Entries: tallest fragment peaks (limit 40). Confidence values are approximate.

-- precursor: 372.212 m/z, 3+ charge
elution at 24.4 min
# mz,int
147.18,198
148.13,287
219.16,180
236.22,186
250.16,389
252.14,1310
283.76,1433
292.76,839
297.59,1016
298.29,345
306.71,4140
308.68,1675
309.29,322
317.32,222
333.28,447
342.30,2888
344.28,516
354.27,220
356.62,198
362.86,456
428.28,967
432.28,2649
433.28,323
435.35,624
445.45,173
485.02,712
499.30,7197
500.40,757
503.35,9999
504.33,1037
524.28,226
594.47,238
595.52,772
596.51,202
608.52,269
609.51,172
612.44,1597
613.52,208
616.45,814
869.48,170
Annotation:
147.18: y1
317.32: y3
432.28: y4
503.35: y5
252.14: y5++
616.45: y6
308.68: y6++
344.28: y7++
428.28: b4
499.30: b5
250.16: b5++
612.44: b6
306.71: b6++
342.30: b7++
869.48: b9
435.35: b9++
485.02: b10++
594.47: b6-H2O
297.59: b6-H2O++
333.28: b7-H2O++
433.28: y4 13C
500.40: b5 13C
504.33: y5 13C
613.52: b6 13C
Best candidate: RGVDALADAVK
How sure: 99%
Chemical formula: C47H83N15O16
Backbone bonds with an ion: 7 of 10
Protein match: Chaperonin GroEL (groEL, P28598)
Location: 17-27
Organism: Bacillus subtilis
Neutral mass: 1113.614 Da
Cleavage: one end was not made by the enzyme

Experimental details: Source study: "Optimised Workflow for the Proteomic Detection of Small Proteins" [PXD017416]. Organism of origin: Bacillus subtilis subsp. subtilis str. 168. Conditions of this sample: strain: 168 trp+; material: cells (intracellular proteins); extract: Lys-C digest; method: LTQ Orbitrap Elite, CID. Fragmentation mode: CID. Low-resolution MS/MS; allow 0.5 m/z on fragment masses.